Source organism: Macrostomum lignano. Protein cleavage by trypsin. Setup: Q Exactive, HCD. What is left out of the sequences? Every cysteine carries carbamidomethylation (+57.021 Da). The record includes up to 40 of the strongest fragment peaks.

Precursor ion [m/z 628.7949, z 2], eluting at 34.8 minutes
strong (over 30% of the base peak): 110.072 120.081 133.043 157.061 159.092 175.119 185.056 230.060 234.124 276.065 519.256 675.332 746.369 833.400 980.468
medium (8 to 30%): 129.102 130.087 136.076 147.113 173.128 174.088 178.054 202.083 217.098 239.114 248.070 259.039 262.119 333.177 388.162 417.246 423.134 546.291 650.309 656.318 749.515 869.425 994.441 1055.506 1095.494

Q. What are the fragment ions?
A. H immonium 110.072; y1-H2O 129.102; y1-NH3 130.087; y1 147.113; W immonium 159.092; a2 174.088; b2-NH3 185.056; b2 202.083; y3 333.177; b3 388.162; y4 519.256; y5 656.318; y7 869.425; y8 1055.506

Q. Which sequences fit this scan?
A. NSWNVHWGEK (prob. 99%)
Another precursor seems to contribute: CDFSAEELER, 2+, precursor 628.27. Ions: y1 175.119; b2 276.065; y3 417.246; b3 423.134; y4 546.291; y5 675.332; y6 746.369; y7 833.400; y8 980.468; y9 1095.494